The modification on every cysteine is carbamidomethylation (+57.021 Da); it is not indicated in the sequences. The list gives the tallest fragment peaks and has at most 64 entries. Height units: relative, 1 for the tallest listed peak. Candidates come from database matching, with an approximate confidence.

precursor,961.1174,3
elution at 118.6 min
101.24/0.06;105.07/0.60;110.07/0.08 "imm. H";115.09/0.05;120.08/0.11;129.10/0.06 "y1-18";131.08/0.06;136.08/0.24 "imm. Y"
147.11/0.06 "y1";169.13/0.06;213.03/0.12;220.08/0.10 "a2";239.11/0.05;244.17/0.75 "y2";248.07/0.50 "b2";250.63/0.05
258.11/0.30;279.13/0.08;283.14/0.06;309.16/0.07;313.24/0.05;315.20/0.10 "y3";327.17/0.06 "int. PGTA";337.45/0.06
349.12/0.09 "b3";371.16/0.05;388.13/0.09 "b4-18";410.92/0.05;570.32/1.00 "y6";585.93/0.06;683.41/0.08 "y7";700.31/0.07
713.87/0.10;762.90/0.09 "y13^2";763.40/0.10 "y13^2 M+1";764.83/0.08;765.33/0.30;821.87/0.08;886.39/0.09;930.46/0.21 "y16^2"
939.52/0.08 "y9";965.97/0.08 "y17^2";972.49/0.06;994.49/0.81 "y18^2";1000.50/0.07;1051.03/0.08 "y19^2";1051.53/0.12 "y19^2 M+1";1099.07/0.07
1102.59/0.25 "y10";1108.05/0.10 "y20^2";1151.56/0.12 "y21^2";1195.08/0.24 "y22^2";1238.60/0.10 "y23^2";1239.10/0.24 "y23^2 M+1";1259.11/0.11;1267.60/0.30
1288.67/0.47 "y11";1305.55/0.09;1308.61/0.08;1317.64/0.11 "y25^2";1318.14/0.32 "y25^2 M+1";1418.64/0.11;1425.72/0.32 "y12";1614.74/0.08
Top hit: SCTGSSSNIGAGYDVHWYQQLPGTAPK (99%)
Modifications: only the fixed ones; Elemental formula: C125H185N35O42S; Mass error: +5.8 ppm; Protein: Immunoglobulin lambda variable 1-40 (IGLV1-40, P01703); Position in protein: 40-66; Measured neutral mass: 2880.330 Da; Residues the ladder does not order: S1-C2, G12-D14, P22-T24

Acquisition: Sample organism: Homo sapiens. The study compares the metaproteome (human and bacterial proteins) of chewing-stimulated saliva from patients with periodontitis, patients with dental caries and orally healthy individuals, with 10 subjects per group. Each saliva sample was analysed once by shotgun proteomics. The sample: material: stimulated saliva; extract: LysC and trypsin digest; method: nano-LC C18 reversed phase, Q Exactive HF, top12 DDA HCD. The experiment used HCD for fragmentation.